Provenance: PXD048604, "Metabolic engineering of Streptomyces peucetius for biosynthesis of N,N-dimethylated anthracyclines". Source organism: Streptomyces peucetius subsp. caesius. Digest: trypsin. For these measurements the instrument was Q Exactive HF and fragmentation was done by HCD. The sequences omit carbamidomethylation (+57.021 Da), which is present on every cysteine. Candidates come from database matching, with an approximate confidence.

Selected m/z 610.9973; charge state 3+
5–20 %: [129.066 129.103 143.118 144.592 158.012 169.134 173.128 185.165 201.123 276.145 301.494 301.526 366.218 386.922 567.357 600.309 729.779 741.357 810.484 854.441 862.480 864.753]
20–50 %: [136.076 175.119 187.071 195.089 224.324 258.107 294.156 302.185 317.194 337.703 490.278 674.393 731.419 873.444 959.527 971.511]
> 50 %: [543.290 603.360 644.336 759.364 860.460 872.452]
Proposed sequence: HGVPVLAGEVIDTPEAAR
Confidence: very high, 99%
Close rivals: none
Error: +3.6 ppm; Intensity explained: 75%; Backbone bonds with an ion: 13 of 17; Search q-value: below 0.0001; Protein match: Succinate--CoA ligase [ADP-forming] subunit beta (sucC, A0ABY6IA98); Organism: Streptomyces peucetius; Precursor neutral mass: 1829.970 Da
Assigned peaks: [(129.07, "int(AG)"), (175.12, "y1+"), (187.07, "int(GE)"), (195.09, "b2+"), (258.11, "int(AGE)"), (276.15, "b3-H2O+"), (294.16, "b3+"), (302.19, "b6++"), (317.19, "y3+"), (337.70, "b7++"), (366.22, "b8++"), (490.28, "b5+"), (543.29, "y5+"), (603.36, "b6+"), (644.34, "y6+"), (674.39, "b7+"), (731.42, "b8+"), (741.36, "y7-H2O+"), (759.36, "y7+"), (854.44, "y8-H2O+"), (860.46, "b9+"), (872.45, "y8+"), (959.53, "b10+"), (971.51, "y9+")]